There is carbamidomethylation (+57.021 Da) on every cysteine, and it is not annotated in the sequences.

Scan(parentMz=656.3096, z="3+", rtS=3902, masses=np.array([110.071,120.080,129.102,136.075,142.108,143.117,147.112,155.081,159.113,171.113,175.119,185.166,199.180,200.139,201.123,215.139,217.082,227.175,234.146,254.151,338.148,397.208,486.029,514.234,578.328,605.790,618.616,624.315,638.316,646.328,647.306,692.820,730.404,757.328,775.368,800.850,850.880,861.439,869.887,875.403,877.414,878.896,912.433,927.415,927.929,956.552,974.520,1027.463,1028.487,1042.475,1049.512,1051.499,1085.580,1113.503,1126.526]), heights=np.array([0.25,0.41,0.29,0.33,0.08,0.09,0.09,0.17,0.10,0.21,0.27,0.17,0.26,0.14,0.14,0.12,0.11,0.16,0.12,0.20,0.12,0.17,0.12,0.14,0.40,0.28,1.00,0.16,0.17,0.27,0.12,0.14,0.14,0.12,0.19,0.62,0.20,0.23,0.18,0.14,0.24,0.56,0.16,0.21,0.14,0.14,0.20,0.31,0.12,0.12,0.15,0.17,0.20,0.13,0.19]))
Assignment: LPGVSEEEVDHEDVAWR
Confidence in the match: 99%
Formula: C85H127N23O31
Calculated monoisotopic mass: 1965.9068 Da
Mass error: +0.1 ppm
Matched intensity: 41%
Backbone bonds with an ion: 11 of 16
From protein: Uncharacterized protein (TGME49_261650, S8F7Q9)
Residues: 948-964
Neutral mass: 1965.907 Da
Assignments:
175.119,y1
646.328,y5
775.368,y6
912.433,y7
1027.463,y8
514.234,y8++
1126.526,y9
692.820,y11++
757.328,y12++
800.850,y13++
878.896,y15++
927.415,y16++
618.616,y16+++
869.887,y15-H2O++
254.151,int PGV
110.071,imm. H

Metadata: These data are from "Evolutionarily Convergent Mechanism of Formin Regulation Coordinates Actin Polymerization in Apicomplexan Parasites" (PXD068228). The biological source of the sample is Toxoplasma gondii ME49. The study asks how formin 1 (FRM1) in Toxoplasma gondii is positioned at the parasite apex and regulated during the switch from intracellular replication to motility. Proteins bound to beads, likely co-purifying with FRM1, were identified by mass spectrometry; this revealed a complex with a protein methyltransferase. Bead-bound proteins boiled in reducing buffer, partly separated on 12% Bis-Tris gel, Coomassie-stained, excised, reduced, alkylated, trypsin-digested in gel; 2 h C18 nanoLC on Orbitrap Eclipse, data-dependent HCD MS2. Conditions of this sample: strain: ME49; extract: in-gel tryptic digest. Proteolysis: trypsin. The mass spectrometer was Orbitrap Eclipse.